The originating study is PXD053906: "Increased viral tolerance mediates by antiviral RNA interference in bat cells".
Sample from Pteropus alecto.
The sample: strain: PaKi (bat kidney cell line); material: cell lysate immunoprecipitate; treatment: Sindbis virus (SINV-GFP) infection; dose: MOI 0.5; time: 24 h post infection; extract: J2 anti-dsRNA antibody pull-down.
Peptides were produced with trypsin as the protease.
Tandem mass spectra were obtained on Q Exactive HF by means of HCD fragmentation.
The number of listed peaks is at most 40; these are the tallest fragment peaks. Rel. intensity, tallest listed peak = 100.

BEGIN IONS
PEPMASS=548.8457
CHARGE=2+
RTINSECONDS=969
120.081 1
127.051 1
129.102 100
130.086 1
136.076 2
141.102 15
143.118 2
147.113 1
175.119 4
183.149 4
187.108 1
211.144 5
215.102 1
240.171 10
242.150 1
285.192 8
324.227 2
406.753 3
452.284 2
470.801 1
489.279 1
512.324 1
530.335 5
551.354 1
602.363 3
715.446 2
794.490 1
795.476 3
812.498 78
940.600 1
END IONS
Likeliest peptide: (+57.02)-VKPLLQVSR
ID confidence: probable, 85%
Close rivals: another sequence or form (unlikely, 15%)
Explained intensity: 84%
Backbone bonds with an ion: 6 of 8
Organism: Pteropus alecto
Stretches of unproven order: Q6-S8
Fragment ions: {"y1": 175.119, "y4": 489.279, "y5": 602.363, "y6": 715.446, "y7": 812.498, "y7^2": 406.753, "y8": 940.600, "y8^2": 470.801, "b2": 285.192, "y7-H2O": 794.490, "y7-NH3": 795.476, "a1": 129.102, "int. PL-CO": 183.149, "int. VS": 187.108, "int. PL": 211.144, "int. LQ": 242.150, "int. PLL": 324.227, "int. PLLQ": 452.284, "int. PLLQV": 551.354}